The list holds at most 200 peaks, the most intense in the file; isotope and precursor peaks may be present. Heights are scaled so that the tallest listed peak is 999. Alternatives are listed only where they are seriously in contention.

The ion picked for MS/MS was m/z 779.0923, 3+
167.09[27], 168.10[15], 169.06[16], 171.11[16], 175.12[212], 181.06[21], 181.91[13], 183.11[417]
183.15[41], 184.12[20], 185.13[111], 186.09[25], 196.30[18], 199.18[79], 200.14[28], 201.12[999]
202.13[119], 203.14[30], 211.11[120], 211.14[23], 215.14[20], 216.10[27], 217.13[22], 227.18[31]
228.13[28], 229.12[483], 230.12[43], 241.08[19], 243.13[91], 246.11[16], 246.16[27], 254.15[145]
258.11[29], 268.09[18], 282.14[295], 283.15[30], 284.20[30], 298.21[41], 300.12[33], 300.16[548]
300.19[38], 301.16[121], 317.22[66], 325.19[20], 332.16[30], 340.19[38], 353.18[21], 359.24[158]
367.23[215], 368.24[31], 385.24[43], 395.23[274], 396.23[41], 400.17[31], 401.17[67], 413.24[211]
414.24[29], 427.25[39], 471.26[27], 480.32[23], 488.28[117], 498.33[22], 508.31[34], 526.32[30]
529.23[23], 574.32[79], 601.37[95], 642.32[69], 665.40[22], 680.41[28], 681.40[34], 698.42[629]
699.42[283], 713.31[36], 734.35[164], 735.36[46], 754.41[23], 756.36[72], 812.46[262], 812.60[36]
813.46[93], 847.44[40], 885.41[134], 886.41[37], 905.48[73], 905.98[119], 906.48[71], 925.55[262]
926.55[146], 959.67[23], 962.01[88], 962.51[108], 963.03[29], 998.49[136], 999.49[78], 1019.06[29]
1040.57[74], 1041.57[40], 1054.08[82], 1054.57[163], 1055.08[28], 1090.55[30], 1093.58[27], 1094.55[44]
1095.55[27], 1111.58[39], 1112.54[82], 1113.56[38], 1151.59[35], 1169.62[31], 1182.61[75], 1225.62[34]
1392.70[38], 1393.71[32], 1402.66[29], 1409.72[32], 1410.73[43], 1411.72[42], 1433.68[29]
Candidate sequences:
1) EVALIENIQREDLNPLELAR - very high, 99%
Mods: none
Elemental formula: C101H171N29O34
Cleavages seen: 14 of 19
From protein: Probable chromosome-partitioning protein ParB (parB, O25758)
Position in protein: 116-135
Taxon: Helicobacter pylori
Precursor neutral mass: 2334.255 Da
Residues the ladder does not order: E1-V2, E6-R10
Fragment matches: a(2) 201.12 | y(6) 698.42 | b(3) 300.16 | b(2) 229.12 | b(3)-H2O 282.14 | y(6) iso1 699.42 | b(4)-H2O 395.23 | y(7) 812.46 | y(8) 925.55 | y(1) 175.12 | b(4) 413.24 | y(18)++ iso1 1054.57 | y(3) 359.24 | y(8) iso1 926.55 | b(3) iso1 301.16 | b(2)-H2O 211.11 | y(15)++ iso1 905.98 | a(2) iso1 202.13 | y(4) 488.28 | AL internal 185.13 | y(16)++ iso1 962.51 | y(5) 601.37 | IE internal 243.13 | y(16)++ 962.01 | y(18)++ 1054.08 | LI-CO internal 199.18 | y(9) 1040.57 | y(15)++ 905.48 | y(15)++ iso2 906.48 | a(4) 385.24 | b(12) 1410.73 | b(2) iso1 230.12 | b(12) iso1 1411.72 | b(4)-H2O iso1 396.23 | ALI internal 298.21 | PL-CO internal 183.15 | y(9) iso1 1041.57 | ALIE internal 427.25 | b(12)-H2O 1392.70 | PLE internal 340.19 | y(10)-H2O 1151.59 | b(5)-H2O 508.31 | y(6)-NH3 681.40 | b(12)-H2O iso1 1393.71 | LI internal 227.18 | y(10) 1169.62 | b(5) 526.32 | VAL internal 284.20 | b(3)-H2O iso1 283.15 | b(4) iso1 414.24 | y(6)-H2O 680.41 | y(18)++ iso2 1055.08 | NI internal 228.13 | NI-CO internal 200.14 | y(4)-NH3 471.26 | y(2) 246.16 | PL internal 211.14 | a(5) 498.33 | LNP internal 325.19 | IE-CO internal 215.14 | VA internal 171.11

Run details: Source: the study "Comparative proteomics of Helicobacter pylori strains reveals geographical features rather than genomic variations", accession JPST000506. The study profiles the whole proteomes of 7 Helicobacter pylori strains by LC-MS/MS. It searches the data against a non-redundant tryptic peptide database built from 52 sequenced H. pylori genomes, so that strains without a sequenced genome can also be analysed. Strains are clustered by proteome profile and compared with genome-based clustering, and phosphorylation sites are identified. Recorded for this sample: organism: Helicobacter pylori. Digestion protease: trypsin.